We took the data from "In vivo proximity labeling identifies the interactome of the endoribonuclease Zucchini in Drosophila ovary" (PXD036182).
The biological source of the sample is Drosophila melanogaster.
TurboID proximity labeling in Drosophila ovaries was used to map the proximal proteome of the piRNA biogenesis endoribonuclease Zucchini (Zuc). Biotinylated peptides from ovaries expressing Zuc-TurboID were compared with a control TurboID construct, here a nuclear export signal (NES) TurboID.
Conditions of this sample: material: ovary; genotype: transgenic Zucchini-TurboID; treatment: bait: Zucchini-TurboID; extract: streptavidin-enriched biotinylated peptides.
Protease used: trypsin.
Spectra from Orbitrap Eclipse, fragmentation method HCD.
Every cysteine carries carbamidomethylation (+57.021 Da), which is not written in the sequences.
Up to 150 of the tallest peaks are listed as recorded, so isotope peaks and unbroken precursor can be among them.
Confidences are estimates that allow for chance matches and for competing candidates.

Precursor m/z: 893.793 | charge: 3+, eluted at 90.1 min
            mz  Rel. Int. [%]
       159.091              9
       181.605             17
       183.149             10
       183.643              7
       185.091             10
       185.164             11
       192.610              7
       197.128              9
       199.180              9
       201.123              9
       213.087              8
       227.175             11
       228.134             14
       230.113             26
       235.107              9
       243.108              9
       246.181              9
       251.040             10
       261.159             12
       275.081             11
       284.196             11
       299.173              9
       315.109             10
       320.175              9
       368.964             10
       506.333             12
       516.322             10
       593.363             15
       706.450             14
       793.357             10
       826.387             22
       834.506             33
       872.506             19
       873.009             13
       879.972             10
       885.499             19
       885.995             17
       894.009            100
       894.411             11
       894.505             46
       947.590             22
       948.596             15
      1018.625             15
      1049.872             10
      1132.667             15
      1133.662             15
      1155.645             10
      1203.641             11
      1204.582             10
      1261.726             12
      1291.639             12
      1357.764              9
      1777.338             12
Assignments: y7 834.506 | y8 947.590 | b7 826.387 | y8 iso1 948.596 | y5 593.363 | y10 1132.667 | y10 iso1 1133.662 | y9 1018.625 | y6 706.450 | y4 506.333 | b2 227.175 | y2 246.181 | internal NAL 299.173 | a2 199.180
Best candidate: LICNPNNFMDTVQNALQLSFLVK (strong)
PTMs: only the fixed ones
Theoretical neutral mass: 2678.3560 Da
Bond coverage: 10 of 22
Precursor neutral mass: 2678.357 Da
Stretches of unproven order: C3-N7, F8-Q13, F20-L21, V22-K23